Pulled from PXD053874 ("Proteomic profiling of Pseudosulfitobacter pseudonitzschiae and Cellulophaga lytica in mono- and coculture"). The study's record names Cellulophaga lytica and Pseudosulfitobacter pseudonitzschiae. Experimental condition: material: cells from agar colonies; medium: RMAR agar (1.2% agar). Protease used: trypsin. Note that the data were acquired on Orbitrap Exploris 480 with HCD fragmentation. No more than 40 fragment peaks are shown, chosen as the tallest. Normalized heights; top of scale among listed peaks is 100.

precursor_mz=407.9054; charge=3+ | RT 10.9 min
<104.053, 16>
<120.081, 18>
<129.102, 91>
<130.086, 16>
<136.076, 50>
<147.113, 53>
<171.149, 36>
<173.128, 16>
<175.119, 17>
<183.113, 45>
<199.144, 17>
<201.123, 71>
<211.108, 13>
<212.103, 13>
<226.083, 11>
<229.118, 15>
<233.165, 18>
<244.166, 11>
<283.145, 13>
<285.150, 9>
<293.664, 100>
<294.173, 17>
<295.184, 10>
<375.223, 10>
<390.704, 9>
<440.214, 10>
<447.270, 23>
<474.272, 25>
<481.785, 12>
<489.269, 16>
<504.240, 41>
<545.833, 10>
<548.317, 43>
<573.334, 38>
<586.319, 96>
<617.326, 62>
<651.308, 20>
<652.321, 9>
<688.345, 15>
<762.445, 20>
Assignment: MKSITITGSKR
Confidence: 90%
Mods: none; Elemental formula: C51H96N16O16S; Error: +2.7 ppm; Cleavages seen: 6 of 10; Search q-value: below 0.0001; Observed mass: 1220.694 Da
Annotation:
y1 +R: 175.119
y4 +GSK: 447.270
y5 +T: 548.317
y7 +TI: 762.445
y9²⁺ +SI: 481.785
y10²⁺ +K: 545.833
immonium M: 104.053